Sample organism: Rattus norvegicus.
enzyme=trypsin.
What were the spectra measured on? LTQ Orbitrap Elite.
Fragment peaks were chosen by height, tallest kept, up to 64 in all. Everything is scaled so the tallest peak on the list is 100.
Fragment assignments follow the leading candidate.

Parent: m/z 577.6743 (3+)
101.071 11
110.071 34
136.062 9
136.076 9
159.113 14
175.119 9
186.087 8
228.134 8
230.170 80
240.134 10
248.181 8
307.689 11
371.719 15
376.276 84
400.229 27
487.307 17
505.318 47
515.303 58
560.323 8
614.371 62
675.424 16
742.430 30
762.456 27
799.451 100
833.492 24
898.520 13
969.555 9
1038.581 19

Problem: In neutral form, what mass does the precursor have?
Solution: That works out to 1730.001 Da: (m/z − 1.00728) × 3.

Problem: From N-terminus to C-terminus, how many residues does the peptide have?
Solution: Residue count: 13.

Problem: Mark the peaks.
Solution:
376.276  y1 +K[+229.1629]
505.318  y2 +E
675.424  y4 +VA
762.456  y5 +S
833.492  y6 +A
515.303  b3 +[+229.1629]-EGV
614.371  b4 +V
742.430  b5 +Q
799.451  b6 +G
898.520  b7 +V
969.555  b8 +A
1038.581  b9-H2O
487.307  a3
186.087  internal QG
228.134  internal VQ
101.071  imm(Q)
230.170  intact tag

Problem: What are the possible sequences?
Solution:
- [+229.1629]-EGVVQGVASVAEK[+229.1629] [0.99]